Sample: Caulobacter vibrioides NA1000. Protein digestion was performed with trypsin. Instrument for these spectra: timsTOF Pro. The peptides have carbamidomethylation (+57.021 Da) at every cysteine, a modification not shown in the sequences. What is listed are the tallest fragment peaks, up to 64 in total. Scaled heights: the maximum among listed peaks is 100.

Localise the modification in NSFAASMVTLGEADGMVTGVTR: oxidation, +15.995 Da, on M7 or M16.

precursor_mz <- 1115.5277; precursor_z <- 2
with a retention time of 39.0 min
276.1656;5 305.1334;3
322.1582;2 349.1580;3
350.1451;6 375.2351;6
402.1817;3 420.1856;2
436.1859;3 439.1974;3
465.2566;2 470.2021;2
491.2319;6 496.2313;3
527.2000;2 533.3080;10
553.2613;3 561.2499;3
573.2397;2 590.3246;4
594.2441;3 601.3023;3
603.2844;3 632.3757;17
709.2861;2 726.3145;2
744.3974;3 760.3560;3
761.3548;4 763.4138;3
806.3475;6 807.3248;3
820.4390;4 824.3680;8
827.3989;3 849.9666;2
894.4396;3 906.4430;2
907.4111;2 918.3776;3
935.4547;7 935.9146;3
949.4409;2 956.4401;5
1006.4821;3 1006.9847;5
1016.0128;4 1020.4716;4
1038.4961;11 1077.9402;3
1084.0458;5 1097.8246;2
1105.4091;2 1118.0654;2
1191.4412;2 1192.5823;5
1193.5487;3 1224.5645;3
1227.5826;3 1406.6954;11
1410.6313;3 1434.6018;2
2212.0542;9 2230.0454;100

Assigned site M7: NSFAASM[Oxidation]VTLGEADGMVTGVTR. The fragment evidence, b8 at 824.3680, b10 at 1038.4961 and y14 at 1406.6954, agrees with M7 but not with M16.

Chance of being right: 99%
What each peak is: y2 276.1656; y3 375.2351; y5 533.3080; y6 632.3757; y7 763.4138; y8 820.4390; y9 935.4547; y10 1006.4821; y12 1192.5823; y14 1406.6954; b4 420.1856; b5 491.2319; b8 824.3680; b10 1038.4961; b12 1224.5645; b14 1410.6313; b4-H2O 402.1817; b8-H2O 806.3475; b8-NH3 807.3248; b9-H2O 907.4111; b10-H2O 1020.4716; prec 2230.0454